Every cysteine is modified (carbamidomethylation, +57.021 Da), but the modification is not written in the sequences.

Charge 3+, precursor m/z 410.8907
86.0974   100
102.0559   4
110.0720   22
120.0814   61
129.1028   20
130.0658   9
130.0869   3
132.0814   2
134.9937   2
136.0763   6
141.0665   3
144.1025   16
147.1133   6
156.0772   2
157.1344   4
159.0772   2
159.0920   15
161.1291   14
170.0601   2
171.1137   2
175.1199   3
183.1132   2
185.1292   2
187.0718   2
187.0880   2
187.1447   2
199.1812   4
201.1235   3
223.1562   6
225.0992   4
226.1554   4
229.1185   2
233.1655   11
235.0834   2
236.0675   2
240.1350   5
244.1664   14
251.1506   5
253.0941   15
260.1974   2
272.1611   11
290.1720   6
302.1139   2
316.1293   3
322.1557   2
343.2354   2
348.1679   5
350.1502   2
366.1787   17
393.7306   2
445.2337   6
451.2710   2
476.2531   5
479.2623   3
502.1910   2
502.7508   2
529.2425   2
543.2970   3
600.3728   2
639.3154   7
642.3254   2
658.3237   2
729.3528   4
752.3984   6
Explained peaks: y1 +K = 147.1133; y2 +E[+14.0157] = 290.1720; y3 +W = 476.2531; y4 +Y = 639.3154; y5 +I = 752.3984; y6^2 +H = 445.2337; y7^2 +D = 502.7508; b4 = 479.2623; b4^2 = 240.1350; y1-H2O = 129.1028; y1-NH3 = 130.0869; y2-H2O = 272.1611; a2 = 199.1812; a4 = 451.2710; int LD-CO = 201.1235; int HI-CO = 223.1562; int DH-CO = 225.0992; int LD = 229.1185; int HI = 251.1506; int DH = 253.0941; int YW-CO = 322.1557; int YW = 350.1502; int LDH = 366.1787; int DHIY = 529.2425; imm L/I = 86.0974; imm H = 110.0720; imm Y = 136.0763; imm W = 159.0920
Likeliest peptide: ILDHIYWE[+14.0157]K (0.90)
Modified residues: methylation on E8
Intensity explained: 59%
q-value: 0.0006
Protein: Globin-sensor domain-containing protein (KsCSTR_03340, Q1PXZ5)
Location: 85-93
Measured neutral mass: 1229.650 Da
Residues the ladder does not order: none

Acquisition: The study's record names Candidatus Kuenenia stuttgartensis and Candidatus Brocadia sapporoensis. Bead-beating lysis, TCA precipitation, reduction/alkylation, trypsin digestion, HLB desalting, optional ZIC glycopeptide enrichment or in-gel digestion; nanoLC C18 on Q Exactive Plus, DDA top10 (MS2 17K or 140K resolution). Sample details: material: enrichment culture biomass. Peptides were generated by digestion with trypsin. Note that fragmentation was by HCD.